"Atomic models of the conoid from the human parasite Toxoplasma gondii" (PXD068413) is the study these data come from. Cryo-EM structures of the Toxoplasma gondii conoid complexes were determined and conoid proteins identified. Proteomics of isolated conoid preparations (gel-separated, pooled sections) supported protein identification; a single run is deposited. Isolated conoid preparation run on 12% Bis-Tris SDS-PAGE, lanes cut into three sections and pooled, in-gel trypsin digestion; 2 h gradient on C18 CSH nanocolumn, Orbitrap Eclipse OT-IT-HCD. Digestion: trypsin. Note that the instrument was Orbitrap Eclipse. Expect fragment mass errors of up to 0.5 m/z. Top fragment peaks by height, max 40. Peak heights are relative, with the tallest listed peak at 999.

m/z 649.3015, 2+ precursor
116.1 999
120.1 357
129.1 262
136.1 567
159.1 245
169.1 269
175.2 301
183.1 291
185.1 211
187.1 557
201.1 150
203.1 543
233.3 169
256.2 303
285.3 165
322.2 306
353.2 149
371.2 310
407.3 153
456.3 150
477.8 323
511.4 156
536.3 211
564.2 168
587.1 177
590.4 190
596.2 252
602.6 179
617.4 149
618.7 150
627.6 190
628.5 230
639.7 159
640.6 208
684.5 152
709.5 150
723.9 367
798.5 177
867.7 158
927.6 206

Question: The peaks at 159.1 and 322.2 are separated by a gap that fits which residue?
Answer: The difference is 163.1, which corresponds to tyrosine (Y), residue mass 163.1.

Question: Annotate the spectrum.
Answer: 116.1 y1 +P, 203.1 y2 +S, 371.2 y4 +PA, 159.1 b2 +SA, 322.2 b3 +Y, 564.2 b5 +LE, 798.5 b7 +YA, 185.1 y2-18, 256.2 y3-18, 353.2 y4-18, 407.3 a4, 536.3 a5, 640.6 parent-18^2, 136.1 imm(Y)

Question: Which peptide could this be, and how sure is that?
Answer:
  SAYLEYAEPASP (99%)

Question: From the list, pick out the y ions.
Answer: y1, y2 and y4.

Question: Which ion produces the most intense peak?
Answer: The peak at m/z 116.1 comes from y1, that is, the last residue (P), charge 1+.

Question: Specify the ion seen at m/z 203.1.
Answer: The annotation at m/z 203.1 is y2, which stands for the last 2 residues (SP), charge 1+.